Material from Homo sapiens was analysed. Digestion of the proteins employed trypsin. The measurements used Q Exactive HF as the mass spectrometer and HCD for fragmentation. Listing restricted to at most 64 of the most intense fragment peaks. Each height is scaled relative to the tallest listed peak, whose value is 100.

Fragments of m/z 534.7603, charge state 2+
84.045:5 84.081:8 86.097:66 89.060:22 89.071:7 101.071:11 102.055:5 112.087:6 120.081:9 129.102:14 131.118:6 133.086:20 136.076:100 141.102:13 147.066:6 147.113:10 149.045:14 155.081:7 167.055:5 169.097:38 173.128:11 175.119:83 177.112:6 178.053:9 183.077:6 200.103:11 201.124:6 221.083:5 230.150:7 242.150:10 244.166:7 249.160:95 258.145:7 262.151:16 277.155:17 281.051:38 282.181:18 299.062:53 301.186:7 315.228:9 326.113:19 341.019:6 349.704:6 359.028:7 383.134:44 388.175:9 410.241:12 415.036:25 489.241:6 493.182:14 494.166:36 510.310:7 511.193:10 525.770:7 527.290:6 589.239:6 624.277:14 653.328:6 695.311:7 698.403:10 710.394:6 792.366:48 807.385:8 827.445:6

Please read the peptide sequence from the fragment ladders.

Taking the precursor at m/z 534.7603 with its charge of 2+, we get a neutral mass of 1067.506 Da.

y-ion series, C-terminus onward, starting at 19.018 (water plus a proton):
y1 175.119: +156.101 = R
y2 326.113: +150.994 = C(+47.98)
y3 383.134: +57.021 = G
y4 511.193: +128.059 = Q
y5 624.277: +113.084 = L/I
y6 695.311: +71.034 = A
y7 792.366: +97.055 = P
Spacing between the final y ion and MH+: 276.15 = a gap that fits L/I + Y (order open)

Sequence with mass gaps: <276.15>PALQGC(triox)R. I and L are not distinguished.

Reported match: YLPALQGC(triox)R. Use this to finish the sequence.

YL accounts for the 276.15 gap (calc. 276.147).
Whole peptide: calculated 1067.507 Da, measured 1067.506.

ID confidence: strong
Peak assignments:
175.119 → y1
326.113 → y2
383.134 → y3
511.193 → y4
624.277 → y5
695.311 → y6
792.366 → y7
277.155 → b2
493.182 → y4-18
494.166 → y4-17
388.175 → y7-17^2
249.160 → a2
141.102 → int(PA-28)
169.097 → int(PA)
242.150 → int(LQ)
282.181 → int(LPA)
410.241 → int(PALQ)
84.045 → Imm-Q-17
86.097 → Imm-L/I
101.071 → Imm-Q
112.087 → Imm-R-17
136.076 → Imm-Y